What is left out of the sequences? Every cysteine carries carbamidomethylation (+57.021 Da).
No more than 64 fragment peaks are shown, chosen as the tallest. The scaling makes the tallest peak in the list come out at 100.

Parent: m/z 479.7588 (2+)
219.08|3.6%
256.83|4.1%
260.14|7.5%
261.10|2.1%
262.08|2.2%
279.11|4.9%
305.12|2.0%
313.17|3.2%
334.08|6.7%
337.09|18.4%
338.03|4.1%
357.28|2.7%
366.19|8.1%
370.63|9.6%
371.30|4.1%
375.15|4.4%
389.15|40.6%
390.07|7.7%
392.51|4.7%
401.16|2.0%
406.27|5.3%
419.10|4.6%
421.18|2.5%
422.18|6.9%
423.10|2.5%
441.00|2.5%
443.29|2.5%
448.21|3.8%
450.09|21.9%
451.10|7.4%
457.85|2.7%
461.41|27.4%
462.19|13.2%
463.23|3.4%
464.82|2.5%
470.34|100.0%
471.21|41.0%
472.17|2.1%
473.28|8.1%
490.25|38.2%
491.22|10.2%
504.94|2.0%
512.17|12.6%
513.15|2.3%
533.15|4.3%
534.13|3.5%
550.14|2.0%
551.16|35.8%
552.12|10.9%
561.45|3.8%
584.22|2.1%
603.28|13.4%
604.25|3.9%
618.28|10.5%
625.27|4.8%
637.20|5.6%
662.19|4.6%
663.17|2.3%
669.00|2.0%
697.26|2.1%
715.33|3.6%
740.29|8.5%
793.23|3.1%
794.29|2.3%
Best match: FADIHLSR
ID confidence: high
Elemental formula: C43H67N13O12
Precursor mass error: -0.2 ppm
Bond coverage: 5 of 7
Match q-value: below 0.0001
Measured neutral mass: 957.503 Da
Residues the ladder does not order: F1-A2, S7-R8
Fragment ions:
470.34  precursor-18(2+)
512.17  y(4)
370.63  y(6)(2+)
740.29  y(6)
334.08  b(3)
625.27  y(5)
375.15  y(3)
219.08  b(2)
513.15  y(4) 13C
262.08  y(2)
697.26  b(6)
584.22  b(5)

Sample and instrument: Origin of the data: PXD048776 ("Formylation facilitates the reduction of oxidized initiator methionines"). Species: Escherichia coli. Experimental condition: method: C18 nanoLC, Orbitrap Fusion Lumos, positive mode, DDA CID. Enzymatic digestion was performed using trypsin. Ions fragmented via CID. Fragment m/z values are accurate only to about 0.5.